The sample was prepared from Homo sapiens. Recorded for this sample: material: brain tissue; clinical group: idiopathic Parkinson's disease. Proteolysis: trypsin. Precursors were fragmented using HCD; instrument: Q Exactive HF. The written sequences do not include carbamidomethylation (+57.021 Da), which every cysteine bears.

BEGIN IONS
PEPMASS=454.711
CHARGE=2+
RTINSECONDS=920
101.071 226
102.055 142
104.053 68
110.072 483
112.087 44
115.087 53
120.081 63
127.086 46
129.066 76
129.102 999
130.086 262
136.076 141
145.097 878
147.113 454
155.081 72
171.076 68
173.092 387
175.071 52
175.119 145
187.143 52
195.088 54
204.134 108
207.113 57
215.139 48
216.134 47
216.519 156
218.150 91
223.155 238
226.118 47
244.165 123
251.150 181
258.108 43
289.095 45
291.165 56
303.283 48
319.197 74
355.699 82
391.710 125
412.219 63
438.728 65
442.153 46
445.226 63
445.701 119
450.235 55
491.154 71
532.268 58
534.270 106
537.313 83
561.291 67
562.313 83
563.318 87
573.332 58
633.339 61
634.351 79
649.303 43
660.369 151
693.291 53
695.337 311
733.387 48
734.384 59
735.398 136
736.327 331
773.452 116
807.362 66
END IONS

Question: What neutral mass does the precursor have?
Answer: 907.407 Da [(m/z − 1.00728) × 2].

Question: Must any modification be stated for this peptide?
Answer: No, there is none to report.

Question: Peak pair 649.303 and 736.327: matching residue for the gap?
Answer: Measured gap 87.024 versus residue mass 87.032: a match to serine (S).

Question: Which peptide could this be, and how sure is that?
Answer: {"TASDCGAVK": 0.99}

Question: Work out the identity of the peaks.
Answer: y1 = 147.11 | y5 = 534.27 | y6 = 649.30 | y7 = 736.33 | y8 = 807.36 | b2 = 173.09 | y1-H2O = 129.10 | y1-NH3 = 130.09 | b2-H2O = 155.08 | a2 = 145.10 | prec-H2O²⁺ = 445.70 | int. CGA = 289.10

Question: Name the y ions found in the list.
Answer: y1, y5, y6, y7 and y8.

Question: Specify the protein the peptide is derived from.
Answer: Prosaposin (PSAP, P07602), residues 38 to 46.

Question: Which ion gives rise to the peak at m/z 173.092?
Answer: mz=173.092; ion=b2; description=the first 2 residues (TA), charge 1+